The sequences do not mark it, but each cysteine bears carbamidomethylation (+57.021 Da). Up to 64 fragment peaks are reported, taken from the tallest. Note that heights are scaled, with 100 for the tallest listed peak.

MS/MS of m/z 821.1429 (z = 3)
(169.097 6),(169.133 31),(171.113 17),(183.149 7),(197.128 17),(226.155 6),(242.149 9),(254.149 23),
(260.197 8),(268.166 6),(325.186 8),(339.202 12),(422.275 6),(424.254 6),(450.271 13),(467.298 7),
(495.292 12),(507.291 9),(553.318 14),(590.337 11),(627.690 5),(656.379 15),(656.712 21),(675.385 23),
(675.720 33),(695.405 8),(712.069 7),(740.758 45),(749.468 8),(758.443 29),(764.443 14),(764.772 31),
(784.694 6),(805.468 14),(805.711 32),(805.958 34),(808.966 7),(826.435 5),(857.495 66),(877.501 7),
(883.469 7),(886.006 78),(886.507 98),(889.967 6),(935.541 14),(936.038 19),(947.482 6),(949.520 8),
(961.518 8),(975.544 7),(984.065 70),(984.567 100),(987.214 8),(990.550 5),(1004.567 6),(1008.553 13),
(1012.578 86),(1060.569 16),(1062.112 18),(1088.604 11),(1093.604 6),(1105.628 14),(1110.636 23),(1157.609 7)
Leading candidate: VAAPVGPVGPTPTVLPMGAPVPR[Dimethyl]PR, 0.75; else VAAPVGPVGPTPTVLPMGAPVPRPR[Dimethyl], 0.05
Measured neutral mass: 2460.407 Da
Peak assignments (best match):
* 984.567 = y19^2+i
* 886.507 = y17^2+i
* 1012.578 = y20^2
* 886.006 = y17^2
* 984.065 = y19^2
* 857.495 = y16^2
* 740.758 = y22^3
* 764.772 = y23^3+i
* 758.443 = y14^2
* 1110.636 = y22^2
* 254.149 = internal-PVG
* 936.038 = y18^2+i
* 1062.112 = y21^2
* 171.113 = b2
* 935.541 = y18^2
* 553.318 = y10^2
* 764.443 = y23^3
* 1105.628 = y10
* 450.271 = internal-PVGPV
* 339.202 = b4
* 495.292 = b6
* 1088.604 = y10-NH3
* 507.291 = internal-PVGPVG
* 242.149 = b3
* 325.186 = internal-APVG
* 467.298 = a6
* 808.966 = y15^2
* 975.544 = y19-NH3^2
* 268.166 = internal-APV

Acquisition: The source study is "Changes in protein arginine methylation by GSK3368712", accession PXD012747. The sample was sourced from Homo sapiens. The digesting enzyme was trypsin. The spectra were recorded with HCD fragmentation.